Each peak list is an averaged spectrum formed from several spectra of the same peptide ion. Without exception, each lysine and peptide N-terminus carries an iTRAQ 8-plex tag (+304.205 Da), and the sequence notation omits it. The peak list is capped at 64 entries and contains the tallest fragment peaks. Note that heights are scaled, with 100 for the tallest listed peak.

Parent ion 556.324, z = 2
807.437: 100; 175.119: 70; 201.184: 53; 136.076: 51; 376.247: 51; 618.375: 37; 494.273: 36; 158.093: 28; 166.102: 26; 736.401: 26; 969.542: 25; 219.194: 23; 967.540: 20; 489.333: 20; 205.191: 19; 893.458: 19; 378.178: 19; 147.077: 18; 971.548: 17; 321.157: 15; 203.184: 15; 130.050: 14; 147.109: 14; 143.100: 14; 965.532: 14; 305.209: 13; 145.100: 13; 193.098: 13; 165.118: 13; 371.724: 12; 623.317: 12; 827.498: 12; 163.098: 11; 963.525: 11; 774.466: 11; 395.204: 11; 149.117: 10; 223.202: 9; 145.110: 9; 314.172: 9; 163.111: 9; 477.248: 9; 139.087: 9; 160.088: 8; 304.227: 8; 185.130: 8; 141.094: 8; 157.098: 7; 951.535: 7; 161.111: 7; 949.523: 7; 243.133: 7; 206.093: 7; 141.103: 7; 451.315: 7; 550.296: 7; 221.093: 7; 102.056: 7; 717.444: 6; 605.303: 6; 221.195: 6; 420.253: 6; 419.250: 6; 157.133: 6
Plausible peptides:
1) ALEVGYR (99%)
Modifications: only the fixed ones; Theoretical neutral mass: 1110.6340 Da; Intensity explained: 39%
Ion assignments:
- y1, 175.119
- y3, 395.204
- y4, 494.273
- y5, 623.317
- y6, 736.401
- b1, 376.247
- b2, 489.333
- b3, 618.375
- b4, 717.444
- b5, 774.466
- y1-NH3, 158.093
- y2-NH3, 321.157
- y3-NH3, 378.178
- y4-NH3, 477.248
- y5-H2O, 605.303
- Imm-E, 102.056
- Imm-Y, 136.076
- cleaved tag, 305.209

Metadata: The sample material stems from Escherichia coli. Ion dissociation was performed by HCD.